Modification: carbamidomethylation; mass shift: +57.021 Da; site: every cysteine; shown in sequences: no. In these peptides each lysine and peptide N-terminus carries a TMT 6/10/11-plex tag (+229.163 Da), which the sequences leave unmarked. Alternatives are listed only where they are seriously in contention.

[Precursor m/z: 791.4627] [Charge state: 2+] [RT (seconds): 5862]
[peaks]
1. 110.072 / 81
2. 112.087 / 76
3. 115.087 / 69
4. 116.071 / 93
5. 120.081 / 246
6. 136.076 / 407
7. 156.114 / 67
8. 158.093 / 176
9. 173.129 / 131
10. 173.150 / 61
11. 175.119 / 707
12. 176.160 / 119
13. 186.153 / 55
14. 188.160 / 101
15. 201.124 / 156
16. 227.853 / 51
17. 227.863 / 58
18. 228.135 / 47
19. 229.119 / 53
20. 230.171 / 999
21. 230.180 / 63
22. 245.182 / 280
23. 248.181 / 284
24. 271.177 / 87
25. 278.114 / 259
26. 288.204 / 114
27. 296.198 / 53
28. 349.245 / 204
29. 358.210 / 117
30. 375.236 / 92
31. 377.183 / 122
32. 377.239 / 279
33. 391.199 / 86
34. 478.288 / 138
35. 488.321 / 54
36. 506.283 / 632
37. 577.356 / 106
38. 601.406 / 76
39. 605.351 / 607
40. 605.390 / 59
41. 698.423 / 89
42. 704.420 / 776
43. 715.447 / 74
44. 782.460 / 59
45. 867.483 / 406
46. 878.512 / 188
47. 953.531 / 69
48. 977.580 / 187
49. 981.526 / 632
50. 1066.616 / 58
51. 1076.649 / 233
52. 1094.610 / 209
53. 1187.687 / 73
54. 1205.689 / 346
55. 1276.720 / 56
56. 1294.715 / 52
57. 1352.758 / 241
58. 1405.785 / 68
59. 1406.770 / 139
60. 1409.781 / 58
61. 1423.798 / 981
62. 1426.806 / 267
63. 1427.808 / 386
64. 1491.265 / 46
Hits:
- FEVVYNLLSLR - 99%
Modifications: only the fixed ones
Formula: C72[13C]4H121N16[15N]O19
Precursor error: -1.3 ppm
Backbone bonds with an ion: 10 of 10
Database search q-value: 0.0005
From protein: NADH dehydrogenase [ubiquinone] iron-sulfur protein 3, mitochondrial (ND-30, Q9VZU4)
Observed mass: 1580.911 Da
Residues the ladder does not order: none
Fragment matches: {"cleaved tag": 230.171, "b4": 704.420, "y1": 175.119, "b2": 506.283, "b6": 981.526, "b3": 605.351, "imm Y": 136.076, "b5": 867.483, "y10": 1205.689, "b1": 377.239, "internal YN": 278.114, "imm F": 120.081, "y9": 1076.649, "b7": 1094.610, "a1": 349.245, "y7": 878.512, "y8": 977.580, "y1-NH3": 158.093, "internal LS": 201.124, "a2": 478.288, "internal LS-CO": 173.129, "internal VYN": 377.183, "y3-NH3": 358.210, "y2": 288.204, "a3": 577.356, "y3": 375.236, "y6-NH3": 698.423, "y2-NH3": 271.177, "internal YNL": 391.199, "imm R-NH3": 112.087, "y5": 601.406, "y6": 715.447, "y10-H2O": 1187.687, "a6": 953.531, "precursor-H2O(2+)": 782.460, "a7": 1066.616, "b9-H2O": 1276.720, "y4": 488.321, "internal EV": 229.119, "internal NL": 228.135}

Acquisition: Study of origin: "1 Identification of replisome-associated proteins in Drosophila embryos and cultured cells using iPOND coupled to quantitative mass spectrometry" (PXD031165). Sample from Drosophila melanogaster. Conditions of this sample: extract: iPOND streptavidin pull-down of EdU-labelled nascent chromatin; multiplexed conditions: EdU pulse and thymidine chase replicates. Peptides were generated by digestion with trypsin. Frag. method: HCD.